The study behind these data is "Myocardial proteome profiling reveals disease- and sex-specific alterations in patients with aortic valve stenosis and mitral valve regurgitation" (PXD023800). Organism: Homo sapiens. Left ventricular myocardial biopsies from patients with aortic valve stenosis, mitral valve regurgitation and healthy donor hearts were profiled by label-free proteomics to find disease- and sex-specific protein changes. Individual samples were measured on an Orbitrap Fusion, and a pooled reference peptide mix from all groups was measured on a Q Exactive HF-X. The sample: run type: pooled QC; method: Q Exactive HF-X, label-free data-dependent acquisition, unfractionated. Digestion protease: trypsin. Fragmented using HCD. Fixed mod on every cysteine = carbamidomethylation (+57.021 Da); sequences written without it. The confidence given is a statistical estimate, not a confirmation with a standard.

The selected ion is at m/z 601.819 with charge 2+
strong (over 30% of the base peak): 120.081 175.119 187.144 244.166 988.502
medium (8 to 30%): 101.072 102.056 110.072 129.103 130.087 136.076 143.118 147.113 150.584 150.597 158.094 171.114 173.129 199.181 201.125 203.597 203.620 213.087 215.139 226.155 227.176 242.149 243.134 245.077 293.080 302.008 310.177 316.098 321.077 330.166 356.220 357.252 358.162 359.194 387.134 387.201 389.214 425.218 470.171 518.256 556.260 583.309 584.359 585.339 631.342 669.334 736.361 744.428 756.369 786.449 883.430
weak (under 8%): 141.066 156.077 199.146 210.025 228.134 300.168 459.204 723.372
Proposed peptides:
* TLDEILENQK	99%
Mods: none
Elemental formula: C51H87N13O20
Explained intensity: 33%
Bonds covered: 7 of 9
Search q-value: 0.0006
Source protein: Utrophin (UTRN, P46939)
Residues: 952-961
Taxon: Homo sapiens
Ions assigned: y1+ at 147.113, y3+ at 389.214, y4+ at 518.256, y5+ at 631.342, y6+ at 744.428, y8+ at 988.502, b2+ at 215.139, b3+ at 330.166, b4+ at 459.204, y1-H2O+ at 129.103, y1-NH3+ at 130.087, a2+ at 187.144, internal EIL at 356.220, internal LDE at 358.162, imm Q at 101.072, imm E at 102.056